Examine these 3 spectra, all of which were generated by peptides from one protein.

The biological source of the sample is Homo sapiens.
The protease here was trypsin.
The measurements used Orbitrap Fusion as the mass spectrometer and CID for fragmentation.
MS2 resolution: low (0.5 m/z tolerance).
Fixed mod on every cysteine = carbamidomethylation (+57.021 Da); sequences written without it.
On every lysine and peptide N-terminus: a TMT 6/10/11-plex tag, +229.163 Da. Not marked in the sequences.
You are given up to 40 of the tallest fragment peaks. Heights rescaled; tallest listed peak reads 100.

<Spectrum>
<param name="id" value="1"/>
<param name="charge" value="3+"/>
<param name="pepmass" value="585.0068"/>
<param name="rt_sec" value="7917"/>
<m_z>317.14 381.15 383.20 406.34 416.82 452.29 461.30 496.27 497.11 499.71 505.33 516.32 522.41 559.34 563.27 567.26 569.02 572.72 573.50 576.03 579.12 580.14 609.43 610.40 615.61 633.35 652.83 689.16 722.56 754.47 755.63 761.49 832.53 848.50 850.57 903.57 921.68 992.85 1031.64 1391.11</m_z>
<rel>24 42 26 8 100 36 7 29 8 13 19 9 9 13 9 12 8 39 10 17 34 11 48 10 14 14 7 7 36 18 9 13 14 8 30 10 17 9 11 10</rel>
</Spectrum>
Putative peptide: GAFQQAAQILLHAR (0.99)
Peak assignments: y5 (609.43); b9^2 (572.72); b7^2 (452.29); y6 (722.56); precursor-H2O^3 (579.12); y7 (850.57); y4 (496.27); y3 (383.20); b3 (505.33); b12^2 (754.47); y8 (921.68); b4 (633.35); b6 (832.53); b5 (761.49); b8 (1031.64); b7 (903.57); y5 13C (610.40); b8^2 (516.32); y8^2 (461.30)

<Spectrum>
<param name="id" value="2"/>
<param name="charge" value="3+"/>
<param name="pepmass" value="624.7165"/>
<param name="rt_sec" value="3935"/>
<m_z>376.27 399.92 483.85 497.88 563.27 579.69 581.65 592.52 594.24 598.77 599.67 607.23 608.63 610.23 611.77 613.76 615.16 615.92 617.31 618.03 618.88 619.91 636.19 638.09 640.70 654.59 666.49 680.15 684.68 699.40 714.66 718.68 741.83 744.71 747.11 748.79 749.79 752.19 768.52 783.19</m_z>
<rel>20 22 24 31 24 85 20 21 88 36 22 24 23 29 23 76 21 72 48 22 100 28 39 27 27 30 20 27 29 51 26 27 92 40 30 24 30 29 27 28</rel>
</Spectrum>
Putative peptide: KPNPVMNGSIK (0.95)
Peak assignments: precursor-H2O^3 (618.88); b5^2 (497.88); b6^2 (563.27); b3^2 (399.92); y1 (376.27); b2-H2O (666.49)

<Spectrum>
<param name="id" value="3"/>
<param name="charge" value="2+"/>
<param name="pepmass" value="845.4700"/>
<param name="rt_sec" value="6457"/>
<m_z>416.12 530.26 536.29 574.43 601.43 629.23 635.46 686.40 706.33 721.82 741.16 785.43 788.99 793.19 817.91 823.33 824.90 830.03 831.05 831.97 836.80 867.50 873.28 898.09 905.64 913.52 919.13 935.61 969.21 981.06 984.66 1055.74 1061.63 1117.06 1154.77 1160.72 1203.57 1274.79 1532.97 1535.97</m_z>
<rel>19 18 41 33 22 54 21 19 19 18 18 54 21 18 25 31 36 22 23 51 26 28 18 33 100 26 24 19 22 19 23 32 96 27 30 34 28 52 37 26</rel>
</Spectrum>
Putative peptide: WNVGVQAAVCK (0.90)
Peak assignments: y6 (905.64); y8 (1061.63); b5 (785.43); b3 (629.23); y10 (1274.79); y2 (536.29); y9 (1160.72); b8 (1055.74); b9 (1154.77); b6 (913.52); precursor-H2O^2 (836.80); b7 (984.66); a3 (601.43); y3 (635.46); y4 (706.33); b4 (686.40); b1 (416.12); b2 (530.26)

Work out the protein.
Sushi, von Willebrand factor type A, EGF and pentraxin domain-containing protein 1 (SVEP1, Q4LDE5).